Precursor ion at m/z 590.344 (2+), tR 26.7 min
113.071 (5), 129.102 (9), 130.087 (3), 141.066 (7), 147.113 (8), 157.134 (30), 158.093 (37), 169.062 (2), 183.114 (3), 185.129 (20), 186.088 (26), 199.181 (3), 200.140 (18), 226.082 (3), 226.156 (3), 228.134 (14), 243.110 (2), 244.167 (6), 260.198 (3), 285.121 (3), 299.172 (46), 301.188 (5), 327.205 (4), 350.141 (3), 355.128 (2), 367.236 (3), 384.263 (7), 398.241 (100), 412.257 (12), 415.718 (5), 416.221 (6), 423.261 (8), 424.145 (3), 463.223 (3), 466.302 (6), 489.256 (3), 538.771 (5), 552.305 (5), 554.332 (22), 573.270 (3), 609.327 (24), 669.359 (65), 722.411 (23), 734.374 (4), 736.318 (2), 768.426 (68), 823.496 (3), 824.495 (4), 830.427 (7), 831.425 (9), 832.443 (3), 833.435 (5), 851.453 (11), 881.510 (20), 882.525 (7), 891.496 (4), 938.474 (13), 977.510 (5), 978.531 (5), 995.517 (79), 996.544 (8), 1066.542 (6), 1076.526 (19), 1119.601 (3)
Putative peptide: ALNLVDGVPGPK
Probability: 99%
Mods: none
Elemental formula: C53H90N14O16
Calculated monoisotopic mass: 1178.6659 Da
Intensity explained: 57%
Cleavages seen: 9 of 11
Organism: Methanococcus maripaludis
Interpreted peaks:
113.071 5 none
129.102 9 y1-H2O
130.087 3 y1-NH3
141.066 7 none
147.113 8 y1
157.134 30 a2
158.093 37 none
169.062 2 none
183.114 3 none
185.129 20 b2
186.088 26 none
199.181 3 none
200.140 18 internal LN-CO
226.082 3 none
226.156 3 y2-H2O
228.134 14 internal LN
243.110 2 none
244.167 6 y2
260.198 3 none
285.121 3 none
299.172 46 b3
301.188 5 y3
327.205 4 internal NLV
350.141 3 none
355.128 2 none
367.236 3 none
384.263 7 a4
398.241 100 y4
412.257 12 b4
415.718 5 none
416.221 6 none
423.261 8 none
424.145 3 none
463.223 3 none
466.302 6 none
489.256 3 none
538.771 5 none
552.305 5 none
554.332 22 y6
573.270 3 none
609.327 24 b6-NH3
669.359 65 y7
722.411 23 none
734.374 4 none
736.318 2 none
768.426 68 y8
823.496 3 none
824.495 4 none
830.427 7 none
831.425 9 none
832.443 3 none
833.435 5 none
851.453 11 none
881.510 20 y9
882.525 7 none
891.496 4 none
938.474 13 none
977.510 5 none
978.531 5 y10-NH3
995.517 79 none
996.544 8 none
1066.542 6 none
1076.526 19 none
1119.601 3 none

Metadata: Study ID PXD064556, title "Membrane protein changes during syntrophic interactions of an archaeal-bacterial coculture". Species in the dataset: Nitratidesulfovibrio vulgaris str. Hildenborough and Methanococcus maripaludis S2. Recorded for this sample: treatment: monoculture; material: whole cells; medium: CCMA medium, anaerobic, 37 °C; time: stationary phase. Digestion protease: trypsin. Instrument and fragmentation method: Orbitrap Exploris 480, HCD.